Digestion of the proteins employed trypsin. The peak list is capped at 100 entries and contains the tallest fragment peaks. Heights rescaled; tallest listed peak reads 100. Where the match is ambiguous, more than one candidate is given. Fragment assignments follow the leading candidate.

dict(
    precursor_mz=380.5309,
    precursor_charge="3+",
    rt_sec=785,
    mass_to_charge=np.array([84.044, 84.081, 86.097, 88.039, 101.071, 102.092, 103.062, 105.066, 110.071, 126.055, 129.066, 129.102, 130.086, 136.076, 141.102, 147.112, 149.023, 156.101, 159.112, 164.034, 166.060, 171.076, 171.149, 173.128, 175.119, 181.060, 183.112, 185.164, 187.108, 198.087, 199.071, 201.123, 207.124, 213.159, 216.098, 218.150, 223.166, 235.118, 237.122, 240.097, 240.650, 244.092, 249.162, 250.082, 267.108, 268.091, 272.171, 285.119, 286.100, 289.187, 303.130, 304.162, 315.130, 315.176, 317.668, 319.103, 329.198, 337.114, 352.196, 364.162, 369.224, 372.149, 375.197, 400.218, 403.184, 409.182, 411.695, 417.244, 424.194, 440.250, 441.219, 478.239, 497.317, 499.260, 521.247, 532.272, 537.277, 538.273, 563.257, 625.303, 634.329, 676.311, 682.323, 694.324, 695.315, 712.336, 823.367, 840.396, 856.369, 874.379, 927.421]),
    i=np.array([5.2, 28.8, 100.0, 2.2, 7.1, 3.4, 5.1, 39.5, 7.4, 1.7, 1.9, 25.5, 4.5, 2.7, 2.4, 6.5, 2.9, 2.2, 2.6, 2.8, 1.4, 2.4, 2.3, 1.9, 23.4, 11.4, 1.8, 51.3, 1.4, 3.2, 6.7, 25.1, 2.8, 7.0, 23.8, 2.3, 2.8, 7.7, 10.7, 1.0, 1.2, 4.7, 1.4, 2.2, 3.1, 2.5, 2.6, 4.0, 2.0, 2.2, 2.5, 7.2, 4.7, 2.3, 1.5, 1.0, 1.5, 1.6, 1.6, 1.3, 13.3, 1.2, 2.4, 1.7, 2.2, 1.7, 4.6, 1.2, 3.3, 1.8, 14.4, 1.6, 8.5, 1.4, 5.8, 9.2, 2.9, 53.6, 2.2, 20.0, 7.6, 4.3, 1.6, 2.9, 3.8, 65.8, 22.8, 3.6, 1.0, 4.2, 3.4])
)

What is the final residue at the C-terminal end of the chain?
Arginine [R].

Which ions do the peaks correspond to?
86.097 = imm L/I | 712.336 = y6 | 538.273 = y4 | 185.164 = a2 | 216.098 = int(SQ) | 175.119 = y1 | 823.367 = y7-NH3 | 625.303 = y5 | 441.219 = y3 | 235.118 = int(PH) | 110.071 = imm H | 304.162 = y2 | 101.071 = imm Q | 213.159 = b2 | 521.247 = y4-NH3 | 84.044 = imm E-H2O | 411.695 = y7-H2O++ | 285.119 = int(SQS-H2O) | 695.315 = y6-NH3 | 840.396 = y7 | 927.421 = y8 | 424.194 = y3-NH3 | 198.087 = int(SQ-H2O) | 267.108 = int(HE) | 694.324 = y6-H2O | 207.124 = int(PH-CO) | 159.112 = int(VS-CO) | 303.130 = int(SQS) | 409.182 = int(SSPH) | 187.108 = int(VS) | 364.162 = int(PHE)

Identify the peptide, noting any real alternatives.
LVSQSSPHER
Match probability: 99%

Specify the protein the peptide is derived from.
SPARC_Ca_bdg domain-containing protein (A0A3Q0KSU7), residues 175 to 184.

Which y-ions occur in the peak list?
y1, y2, y3, y4, y5, y6, y7 and y8.

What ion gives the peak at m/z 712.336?
Peak at m/z 712.336, assigned y6: the last 6 residues (SSPHER), charge 1+.